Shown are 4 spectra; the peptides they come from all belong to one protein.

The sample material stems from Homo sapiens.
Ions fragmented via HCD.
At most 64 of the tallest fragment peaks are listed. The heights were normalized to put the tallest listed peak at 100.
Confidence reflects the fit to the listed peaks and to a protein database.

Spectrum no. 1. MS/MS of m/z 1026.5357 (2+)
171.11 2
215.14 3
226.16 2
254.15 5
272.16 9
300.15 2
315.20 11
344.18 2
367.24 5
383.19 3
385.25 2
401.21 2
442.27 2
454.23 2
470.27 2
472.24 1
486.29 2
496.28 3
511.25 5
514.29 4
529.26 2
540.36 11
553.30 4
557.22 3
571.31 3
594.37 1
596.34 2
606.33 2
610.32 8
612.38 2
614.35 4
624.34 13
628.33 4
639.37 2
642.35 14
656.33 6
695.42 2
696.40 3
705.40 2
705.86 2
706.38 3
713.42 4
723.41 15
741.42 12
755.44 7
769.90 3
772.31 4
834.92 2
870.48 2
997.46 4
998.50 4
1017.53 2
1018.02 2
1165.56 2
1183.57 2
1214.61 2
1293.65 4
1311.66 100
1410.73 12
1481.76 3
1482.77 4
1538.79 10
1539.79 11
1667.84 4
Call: GLTLEGAVPSEQDSQPKPAK (prob. 99%)
Fragment assignments: {"315.20": "y3", "755.44": "y7", "870.48": "y8", "1214.61": "y11", "1311.66": "y12", "656.33": "y12(2+)", "1410.73": "y13", "705.86": "y13(2+)", "1481.76": "y14", "1538.79": "y15", "769.90": "y15(2+)", "1667.84": "y16", "171.11": "b2", "272.16": "b3", "385.25": "b4", "514.29": "b5", "571.31": "b6", "642.35": "b7", "741.42": "b8", "1293.65": "y12-H2O", "254.15": "b3-H2O", "367.24": "b4-H2O", "496.28": "b5-H2O", "553.30": "b6-H2O", "624.34": "b7-H2O", "723.41": "b8-H2O", "486.29": "a5", "614.35": "a7", "713.42": "a8", "1017.53": "precursor-H2O(2+)", "1018.02": "precursor-NH3(2+)", "215.14": "int. LT", "226.16": "int. PK", "300.15": "int. LEG", "344.18": "int. TLE", "401.21": "int. TLEG", "557.22": "int. PSEQD", "1482.77": "y14 M+1", "1539.79": "y15 M+1"}

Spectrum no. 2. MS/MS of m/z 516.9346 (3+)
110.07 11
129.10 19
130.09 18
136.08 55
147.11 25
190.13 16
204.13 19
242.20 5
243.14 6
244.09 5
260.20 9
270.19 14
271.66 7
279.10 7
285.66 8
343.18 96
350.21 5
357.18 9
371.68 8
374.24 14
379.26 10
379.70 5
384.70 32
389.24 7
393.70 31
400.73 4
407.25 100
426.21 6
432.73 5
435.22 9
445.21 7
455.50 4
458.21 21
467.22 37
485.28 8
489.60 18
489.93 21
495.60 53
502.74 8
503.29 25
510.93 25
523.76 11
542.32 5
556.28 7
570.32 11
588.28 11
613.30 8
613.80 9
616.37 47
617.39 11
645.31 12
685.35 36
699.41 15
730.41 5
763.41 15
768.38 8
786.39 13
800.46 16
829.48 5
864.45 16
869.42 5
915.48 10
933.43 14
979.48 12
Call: RIHYDTM[Oxidation]IENLK (prob. 99%)
Fragment assignments: {"147.11": "y1", "260.20": "y2", "374.24": "y3", "503.29": "y4", "616.37": "y5", "763.41": "y6", "864.45": "y7", "432.73": "y7(2+)", "979.48": "y8", "270.19": "b2", "407.25": "b3", "204.13": "b3(2+)", "570.32": "b4", "285.66": "b4(2+)", "685.35": "b5", "343.18": "b5(2+)", "786.39": "b6", "393.70": "b6(2+)", "933.43": "b7", "467.22": "b7(2+)", "523.76": "b8(2+)", "588.28": "b9(2+)", "645.31": "b10(2+)", "129.10": "y1-H2O", "130.09": "y1-NH3", "485.28": "y4-H2O", "699.41": "y6-CH4SO", "800.46": "y7-CH4SO", "400.73": "y7-CH4SO(2+)", "915.48": "y8-CH4SO", "389.24": "b3-H2O", "768.38": "b6-H2O", "384.70": "b6-H2O(2+)", "458.21": "b7-H2O(2+)", "242.20": "a2", "379.26": "a3", "542.32": "a4", "495.60": "precursor-CH4SO(3+)", "510.93": "precursor-H2O(3+)", "243.14": "int. IE", "244.09": "int. EN", "279.10": "int. YD", "357.18": "int. IEN", "110.07": "imm(H)", "136.08": "imm(Y)"}

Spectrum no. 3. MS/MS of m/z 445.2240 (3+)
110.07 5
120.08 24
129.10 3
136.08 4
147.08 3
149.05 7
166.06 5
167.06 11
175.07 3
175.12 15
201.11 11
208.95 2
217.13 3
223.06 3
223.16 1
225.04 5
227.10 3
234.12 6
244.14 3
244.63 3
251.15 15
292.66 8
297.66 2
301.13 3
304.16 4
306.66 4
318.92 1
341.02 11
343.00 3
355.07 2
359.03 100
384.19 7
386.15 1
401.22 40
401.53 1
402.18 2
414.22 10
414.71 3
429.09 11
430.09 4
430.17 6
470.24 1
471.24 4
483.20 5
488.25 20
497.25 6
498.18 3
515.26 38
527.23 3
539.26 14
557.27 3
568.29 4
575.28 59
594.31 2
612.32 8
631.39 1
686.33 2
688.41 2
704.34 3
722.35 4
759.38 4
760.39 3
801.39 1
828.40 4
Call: IHYTPFSSPER (prob. 99%)
Fragment assignments: {"175.12": "y1", "304.16": "y2", "401.22": "y3", "201.11": "y3(2+)", "488.25": "y4", "244.63": "y4(2+)", "575.28": "y5", "722.35": "y6", "251.15": "b2", "414.22": "b3", "515.26": "b4", "612.32": "b5", "306.66": "b5(2+)", "759.38": "b6", "384.19": "y3-NH3", "470.24": "y4-H2O", "557.27": "y5-H2O", "704.34": "y6-H2O", "801.39": "y7-H2O", "497.25": "b4-H2O", "594.31": "b5-H2O", "297.66": "b5-H2O(2+)", "828.40": "b7-H2O", "414.71": "b7-H2O(2+)", "223.16": "a2", "147.08": "int. SS-CO", "175.07": "int. SS", "227.10": "int. PE", "301.13": "int. HY", "402.18": "int. HYT", "110.07": "imm(H)", "120.08": "imm(F)", "136.08": "imm(Y)"}

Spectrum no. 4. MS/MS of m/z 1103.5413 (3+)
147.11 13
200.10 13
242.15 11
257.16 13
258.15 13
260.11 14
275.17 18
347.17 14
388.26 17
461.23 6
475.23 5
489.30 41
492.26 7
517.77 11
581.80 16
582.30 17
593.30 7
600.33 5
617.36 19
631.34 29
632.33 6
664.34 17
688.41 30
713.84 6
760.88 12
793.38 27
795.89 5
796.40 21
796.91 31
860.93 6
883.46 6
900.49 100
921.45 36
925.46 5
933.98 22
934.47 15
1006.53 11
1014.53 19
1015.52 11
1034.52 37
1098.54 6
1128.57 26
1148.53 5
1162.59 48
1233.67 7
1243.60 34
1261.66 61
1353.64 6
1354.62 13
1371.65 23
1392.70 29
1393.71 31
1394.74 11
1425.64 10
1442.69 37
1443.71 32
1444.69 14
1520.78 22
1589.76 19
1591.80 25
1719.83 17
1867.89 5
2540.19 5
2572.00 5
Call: RTSFTAEQLQVMQAQFAQDNNPDAQTLQK (prob. 99%)
Fragment assignments: {"147.11": "y1", "275.17": "y2", "388.26": "y3", "489.30": "y4", "617.36": "y5", "688.41": "y6", "900.49": "y8", "1014.53": "y9", "1128.57": "y10", "1243.60": "y11", "1371.65": "y12", "1442.69": "y13", "1589.76": "y14", "492.26": "b4", "593.30": "b5", "664.34": "b6", "793.38": "b7", "921.45": "b8", "461.23": "b8(2+)", "1034.52": "b9", "517.77": "b9(2+)", "1162.59": "b10", "581.80": "b10(2+)", "1261.66": "b11", "631.34": "b11(2+)", "1392.70": "b12", "1520.78": "b13", "760.88": "b13(2+)", "1591.80": "b14", "796.40": "b14(2+)", "1719.83": "b15", "933.98": "b16(2+)", "257.16": "y2-H2O", "258.15": "y2-NH3", "600.33": "y5-NH3", "883.46": "y8-NH3", "1353.64": "y12-H2O", "1354.62": "y12-NH3", "1425.64": "y13-NH3", "475.23": "b4-NH3", "925.46": "b16-NH3(2+)", "1006.53": "a9", "1233.67": "a11", "200.10": "int. QA", "242.15": "int. QL", "260.11": "int. MQ", "347.17": "int. AQF", "582.30": "b10(2+) M+1", "796.91": "b14(2+) M+1", "1393.71": "b12 M+1"}

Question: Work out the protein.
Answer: LIM/homeobox protein Lhx6 (LHX6, Q9UPM6).

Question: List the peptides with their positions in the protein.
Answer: RIHYDTMIENLK (182-193), GLTLEGAVPSEQDSQPKPAK (201-220), RTSFTAEQLQVMQAQFAQDNNPDAQTLQK (223-251), IHYTPFSSPER (301-311).

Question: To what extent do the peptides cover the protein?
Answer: Of 363 residues, they cover 72 (20%).